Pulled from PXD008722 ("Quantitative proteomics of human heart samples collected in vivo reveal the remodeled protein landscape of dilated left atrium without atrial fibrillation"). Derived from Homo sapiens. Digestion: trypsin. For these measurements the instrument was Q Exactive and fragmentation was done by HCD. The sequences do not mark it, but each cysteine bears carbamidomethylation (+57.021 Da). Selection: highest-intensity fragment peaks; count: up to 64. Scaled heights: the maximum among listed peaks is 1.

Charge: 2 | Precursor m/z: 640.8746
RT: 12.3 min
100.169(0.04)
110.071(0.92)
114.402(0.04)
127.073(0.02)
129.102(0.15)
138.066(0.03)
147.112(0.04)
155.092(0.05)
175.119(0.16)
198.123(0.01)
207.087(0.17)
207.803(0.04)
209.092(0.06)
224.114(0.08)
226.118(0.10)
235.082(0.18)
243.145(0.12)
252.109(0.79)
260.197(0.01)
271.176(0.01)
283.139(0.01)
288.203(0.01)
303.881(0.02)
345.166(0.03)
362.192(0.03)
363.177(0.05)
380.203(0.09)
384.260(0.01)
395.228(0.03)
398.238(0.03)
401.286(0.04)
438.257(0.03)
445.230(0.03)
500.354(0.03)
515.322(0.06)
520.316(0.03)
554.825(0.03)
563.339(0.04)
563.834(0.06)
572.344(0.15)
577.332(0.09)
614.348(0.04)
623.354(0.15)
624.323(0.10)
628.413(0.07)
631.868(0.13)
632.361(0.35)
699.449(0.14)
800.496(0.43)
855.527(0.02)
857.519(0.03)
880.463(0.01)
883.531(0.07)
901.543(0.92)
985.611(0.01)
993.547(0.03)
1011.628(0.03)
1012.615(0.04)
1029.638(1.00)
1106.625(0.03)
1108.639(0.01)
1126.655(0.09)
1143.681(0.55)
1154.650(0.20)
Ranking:
1. HNKTTAQVLIR (99%)
Mods: none | Elemental formula: C55H97N19O16 | Calculated mass: 1279.7361 Da | Precursor mass error: -1.1 ppm | Share of listed intensity explained: 80% | Backbone bonds with an ion: 10 of 10 | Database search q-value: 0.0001 | Source protein: Aldo-keto reductase family 1 member B1 (AKR1B1, P15121) | Protein's organism: Homo sapiens | Order not fixed by the main ion series: none
Fragment assignments: y9 (1029.638), y8 (901.543), imm(H) (110.071), b2 (252.109), y10 (1143.681), y7 (800.496), precursor-NH3++ (632.361), b2-NH3 (235.082), y1 (175.119), y10++ (572.344), y6 (699.449), precursor-H2O++ (631.868), internal NK (243.145), b3 (380.203), y10-NH3 (1126.655), a2 (224.114), y5 (628.413), y8-H2O (883.531), y10-NH3++ (563.834), y9++ (515.322), b3-NH3 (363.177), y9-NH3 (1012.615), y3 (401.286), y10-H2O++ (563.339), y4 (500.354), b9 (993.547), b3-H2O (362.192), y9-H2O (1011.628), b10 (1106.625), y2 (288.203), b8 (880.463), y3-NH3 (384.260), b5-NH3++ (283.139), y2-NH3 (271.176)